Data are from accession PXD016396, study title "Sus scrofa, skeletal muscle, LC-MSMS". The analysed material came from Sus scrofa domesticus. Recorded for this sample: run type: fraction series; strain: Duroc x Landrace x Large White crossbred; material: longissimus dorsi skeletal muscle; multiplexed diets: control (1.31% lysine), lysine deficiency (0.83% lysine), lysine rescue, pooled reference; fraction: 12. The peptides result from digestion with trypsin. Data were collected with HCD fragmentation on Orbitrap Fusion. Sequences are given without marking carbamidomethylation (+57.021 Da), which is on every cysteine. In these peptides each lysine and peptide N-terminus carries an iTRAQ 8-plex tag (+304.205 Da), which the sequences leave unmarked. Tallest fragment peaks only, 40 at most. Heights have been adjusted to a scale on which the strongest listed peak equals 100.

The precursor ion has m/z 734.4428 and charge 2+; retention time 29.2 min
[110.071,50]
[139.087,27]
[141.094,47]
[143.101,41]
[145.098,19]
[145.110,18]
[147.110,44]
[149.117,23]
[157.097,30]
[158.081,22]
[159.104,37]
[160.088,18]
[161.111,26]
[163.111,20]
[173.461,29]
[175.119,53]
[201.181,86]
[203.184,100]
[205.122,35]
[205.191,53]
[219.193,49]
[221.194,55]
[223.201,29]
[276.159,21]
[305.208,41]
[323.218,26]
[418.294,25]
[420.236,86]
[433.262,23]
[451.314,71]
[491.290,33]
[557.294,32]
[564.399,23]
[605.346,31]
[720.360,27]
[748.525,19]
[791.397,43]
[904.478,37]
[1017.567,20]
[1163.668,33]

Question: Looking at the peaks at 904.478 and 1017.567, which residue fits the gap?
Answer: Gap of 113.089 observed, consistent with residue mass 113.084 for leucine or isoleucine (L/I).

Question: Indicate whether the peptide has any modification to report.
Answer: No reportable modification.

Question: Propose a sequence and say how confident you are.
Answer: DHYAIIK
Match probability: 98%
Alternatives: n/a

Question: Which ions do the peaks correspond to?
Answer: 451.314 (y1); 564.399 (y2); 748.525 (y4); 420.236 (b1); 557.294 (b2); 720.360 (b3); 791.397 (b4); 904.478 (b5); 1017.567 (b6); 110.071 (immonium H)

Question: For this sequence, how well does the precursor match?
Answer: A theoretical m/z of 734.4426 puts the error at +0.3 ppm.

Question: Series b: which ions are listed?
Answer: b1, b2, b3, b4, b5 and b6.

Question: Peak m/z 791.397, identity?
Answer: mz=791.397; ion=b4; description=the first 4 residues (DHYA), charge 1+

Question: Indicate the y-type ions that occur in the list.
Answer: y1, y2 and y4.